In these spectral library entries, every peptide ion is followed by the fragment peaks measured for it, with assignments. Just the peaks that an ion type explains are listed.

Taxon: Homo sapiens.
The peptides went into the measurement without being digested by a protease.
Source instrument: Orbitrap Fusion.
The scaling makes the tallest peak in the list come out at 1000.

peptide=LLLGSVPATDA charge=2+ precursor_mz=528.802
[86.097,1000] immonium L/I
[88.040,34] immonium D
[90.055,45] y1
[187.073,34] y2-H2O
[199.182,204] a2
[205.083,182] y2
[227.177,164] b2
[252.136,43] internal PAT-H2O
[270.147,45] internal PAT
[306.133,79] y3
[385.175,112] internal PATD
[456.212,102] y5-H2O
[474.224,541] y5
[484.317,38] b5
[555.390,44] a6
[565.376,201] b6-H2O
[573.295,53] y6
[583.387,269] b6
[751.477,74] b8
[834.516,88] b9-H2O
[852.526,76] b9
[967.557,66] b10
Estimated confidence: firm, 99%

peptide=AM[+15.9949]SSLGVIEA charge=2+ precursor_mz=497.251
[84.044,153] immonium E-H2O
[86.096,727] immonium L/I
[90.055,173] y1
[102.055,205] immonium E
[155.082,45] b2-CH4SO
[201.087,700] y2-H2O
[215.139,69] internal IE-CO
[219.080,80] b2
[219.098,287] y2
[235.076,34] internal M[+15.9949]S
[242.113,18] b3-CH4SO
[243.134,196] internal IE
[270.182,20] internal LGV
[306.113,37] b3
[332.182,184] y3
[375.134,29] b4-H2O
[478.232,21] a5
[488.219,35] b5-H2O
[488.270,33] y5
[506.229,67] b5
[545.241,65] b6-H2O
[563.251,84] b6
[598.321,91] b7-CH4SO
[634.324,65] a7
[644.307,238] b7-H2O
[662.319,793] b7
[711.405,46] b8-CH4SO
[747.406,61] a8
[757.393,206] b8-H2O
[775.400,1000] b8
[904.445,599] b9
Estimated confidence: firm, 99%